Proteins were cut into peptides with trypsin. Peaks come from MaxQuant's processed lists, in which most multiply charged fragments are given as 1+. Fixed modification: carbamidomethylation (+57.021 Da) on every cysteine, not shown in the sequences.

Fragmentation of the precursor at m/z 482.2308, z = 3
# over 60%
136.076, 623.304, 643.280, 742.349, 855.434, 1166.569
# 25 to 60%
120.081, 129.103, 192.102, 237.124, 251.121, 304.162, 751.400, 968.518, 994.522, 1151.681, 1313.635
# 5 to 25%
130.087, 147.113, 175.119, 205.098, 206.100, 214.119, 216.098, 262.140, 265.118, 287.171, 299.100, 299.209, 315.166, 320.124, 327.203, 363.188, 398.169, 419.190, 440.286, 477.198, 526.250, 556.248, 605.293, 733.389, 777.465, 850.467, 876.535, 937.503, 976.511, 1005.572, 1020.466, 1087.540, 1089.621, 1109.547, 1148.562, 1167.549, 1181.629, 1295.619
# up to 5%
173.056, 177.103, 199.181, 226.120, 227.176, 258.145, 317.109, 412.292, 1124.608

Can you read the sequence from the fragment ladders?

A precursor at m/z 482.2308 with charge 3+ means a neutral mass of 1443.671 Da.

Beginning at water plus a proton (19.018), read the y ions from the C-terminus:
y1 147.113: +128.095 = K
y2 262.140: +115.027 = D
y3 363.188: +101.048 = T
y4 526.250: +163.062 = Y
y5 623.304: +97.054 = P
y6 751.400: +128.096 = K
y7 850.467: +99.067 = V
y8 937.503: +87.036 = S
y9 994.522: +57.019 = G
y10 1109.547: +115.025 = D
y11 1166.569: +57.022 = G
y12 1313.635: +147.066 = F
MH+ - last y ion: 131.04 = M

Answer: the peptide is MFGDGSVKPYTDK, with calculated mass 1443.670 Da.

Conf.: 0.99
Interpreted peaks:
immonium F: 120.081
y1-H2O: 129.103
y1-NH3: 130.087
immonium Y: 136.076
y1: 147.113
GD internal: 173.056
FG-CO internal: 177.103
FG internal: 205.098
YT-CO internal: 237.124
a2: 251.121
y2: 262.140
YT internal: 265.118
GDGS internal: 317.109
FGD internal: 320.124
y3: 363.188
PYTD internal: 477.198
y4: 526.250
y5-H2O: 605.293
y5: 623.304
y6-H2O: 733.389
y6: 751.400
y7: 850.467
y8: 937.503
y9-H2O: 976.511
y9: 994.522
y10: 1109.547
y11-H2O: 1148.562
y11: 1166.569
y12-H2O: 1295.619
y12: 1313.635